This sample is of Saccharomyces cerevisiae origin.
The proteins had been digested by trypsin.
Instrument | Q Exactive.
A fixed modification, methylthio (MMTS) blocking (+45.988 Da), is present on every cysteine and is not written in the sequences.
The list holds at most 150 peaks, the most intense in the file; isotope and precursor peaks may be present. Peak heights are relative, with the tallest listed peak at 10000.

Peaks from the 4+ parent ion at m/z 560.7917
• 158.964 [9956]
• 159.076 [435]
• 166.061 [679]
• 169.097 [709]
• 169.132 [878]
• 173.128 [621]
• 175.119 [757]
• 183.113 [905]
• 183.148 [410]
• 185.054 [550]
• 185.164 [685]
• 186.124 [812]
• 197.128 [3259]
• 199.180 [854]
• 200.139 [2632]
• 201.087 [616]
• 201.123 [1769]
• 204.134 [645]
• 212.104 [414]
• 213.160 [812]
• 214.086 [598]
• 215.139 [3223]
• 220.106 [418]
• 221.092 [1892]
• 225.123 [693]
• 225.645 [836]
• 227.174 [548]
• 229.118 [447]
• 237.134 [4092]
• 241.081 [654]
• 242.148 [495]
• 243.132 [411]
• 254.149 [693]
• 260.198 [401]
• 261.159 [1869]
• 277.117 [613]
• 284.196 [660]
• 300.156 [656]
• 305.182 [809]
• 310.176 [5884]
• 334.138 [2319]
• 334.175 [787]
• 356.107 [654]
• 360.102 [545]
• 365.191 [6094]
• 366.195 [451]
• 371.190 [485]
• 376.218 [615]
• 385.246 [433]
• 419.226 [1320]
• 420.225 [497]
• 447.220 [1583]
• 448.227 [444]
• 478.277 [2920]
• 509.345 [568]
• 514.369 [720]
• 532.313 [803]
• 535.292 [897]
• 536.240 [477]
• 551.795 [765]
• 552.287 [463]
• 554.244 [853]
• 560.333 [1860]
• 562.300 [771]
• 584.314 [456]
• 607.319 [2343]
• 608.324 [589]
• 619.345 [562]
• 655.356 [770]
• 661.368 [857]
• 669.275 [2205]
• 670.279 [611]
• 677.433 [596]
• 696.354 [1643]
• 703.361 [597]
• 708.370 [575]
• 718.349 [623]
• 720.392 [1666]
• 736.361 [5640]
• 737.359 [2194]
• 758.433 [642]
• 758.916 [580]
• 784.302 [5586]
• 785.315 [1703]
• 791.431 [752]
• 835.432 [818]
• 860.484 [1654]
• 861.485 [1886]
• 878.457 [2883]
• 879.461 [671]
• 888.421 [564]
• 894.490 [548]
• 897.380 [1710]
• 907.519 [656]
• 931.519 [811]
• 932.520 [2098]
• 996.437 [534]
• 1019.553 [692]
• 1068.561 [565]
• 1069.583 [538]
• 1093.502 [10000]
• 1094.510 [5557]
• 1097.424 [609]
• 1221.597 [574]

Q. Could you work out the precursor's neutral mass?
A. Neutral mass = 4 × (m/z − 1.00728) = 2239.138 Da.

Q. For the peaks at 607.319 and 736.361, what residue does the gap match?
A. Observed 129.042, residue mass 129.043, matched to glutamate (E).

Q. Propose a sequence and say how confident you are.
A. VHQIEEVLAKPVIDDEDYK, probability 0.99

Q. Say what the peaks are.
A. 237.13 b2 | 284.20 internal VLA | 310.18 y2 | 360.10 internal DDE | 365.19 b3 | 366.20 b3 isotope | 371.19 internal QIE | 478.28 b4 | 554.24 y4 | 607.32 b5 | 608.32 b5 isotope | 669.28 y5 | 670.28 y5 isotope | 703.36 y12^2 | 708.37 a6 | 718.35 b6-H2O | 736.36 b6 | 737.36 b6 isotope | 784.30 y6 | 835.43 b7 | 897.38 y7 | 1019.55 b9 | 1093.50 y9 | 1094.51 y9 isotope | 1221.60 y10